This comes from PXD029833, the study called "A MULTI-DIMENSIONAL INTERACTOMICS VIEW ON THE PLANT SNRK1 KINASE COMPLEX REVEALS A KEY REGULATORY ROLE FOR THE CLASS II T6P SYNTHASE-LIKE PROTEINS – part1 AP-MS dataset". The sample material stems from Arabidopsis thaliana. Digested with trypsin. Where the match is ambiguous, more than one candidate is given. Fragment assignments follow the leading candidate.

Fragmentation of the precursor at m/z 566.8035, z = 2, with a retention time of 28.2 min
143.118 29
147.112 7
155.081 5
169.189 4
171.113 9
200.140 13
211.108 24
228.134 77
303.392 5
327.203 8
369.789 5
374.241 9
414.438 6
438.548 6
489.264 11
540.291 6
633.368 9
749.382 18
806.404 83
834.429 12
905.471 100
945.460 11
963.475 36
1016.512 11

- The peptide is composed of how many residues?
  Number of residues: 10.

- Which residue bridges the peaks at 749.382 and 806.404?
  They sit 57.022 apart, and that matches glycine (G) (residue mass 57.021).

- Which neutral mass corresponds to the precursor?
  With 1.00728 as the proton mass, (m/z − 1.00728) × 2 = 1131.592 Da.

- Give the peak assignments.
  147.112: y1
155.081: int. GP
200.140: a2
211.108: b2-NH3
228.134: b2
327.203: b3
374.241: y3
489.264: y4
749.382: y6
806.404: y7
905.471: y8
1016.512: y9-NH3

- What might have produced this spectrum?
  VQVGPYDNLK
Estimated confidence: 99%
Other contenders: none

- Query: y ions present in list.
  y1, y3, y4, y6, y7 and y8.

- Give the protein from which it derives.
  Sucrose nonfermenting 4-like protein (SNF4, Q944A6), residues 265 to 274 (other genes whose proteins hold it: 2).